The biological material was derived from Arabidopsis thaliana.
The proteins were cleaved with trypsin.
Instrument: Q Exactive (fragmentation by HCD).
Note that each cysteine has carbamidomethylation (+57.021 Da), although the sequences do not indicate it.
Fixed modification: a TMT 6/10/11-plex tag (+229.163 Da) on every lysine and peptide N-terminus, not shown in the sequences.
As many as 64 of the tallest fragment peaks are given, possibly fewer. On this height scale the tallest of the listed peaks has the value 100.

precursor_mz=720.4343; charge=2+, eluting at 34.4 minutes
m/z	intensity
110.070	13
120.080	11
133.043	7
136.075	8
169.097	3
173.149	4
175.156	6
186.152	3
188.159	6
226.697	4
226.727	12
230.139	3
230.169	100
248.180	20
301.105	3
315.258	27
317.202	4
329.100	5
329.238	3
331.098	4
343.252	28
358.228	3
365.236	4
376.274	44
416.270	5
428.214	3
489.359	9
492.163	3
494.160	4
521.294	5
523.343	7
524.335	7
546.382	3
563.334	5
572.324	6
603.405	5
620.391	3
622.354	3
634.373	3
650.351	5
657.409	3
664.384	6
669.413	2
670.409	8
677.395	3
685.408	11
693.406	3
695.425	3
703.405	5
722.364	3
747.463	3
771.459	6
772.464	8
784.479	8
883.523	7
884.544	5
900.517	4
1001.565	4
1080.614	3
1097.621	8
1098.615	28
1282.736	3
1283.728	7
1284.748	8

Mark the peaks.
376.274: y1; 523.343: y2; 670.409: y3; 771.459: y4; 1097.621: y7; 343.252: b1; 669.413: b4; 315.258: a1; 428.214: int(PTQT); 120.080: Imm-F; 230.169: tag ion

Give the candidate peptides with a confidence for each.
LPTQTFFK
Confidence: 0.99
Other possibilities: nothing close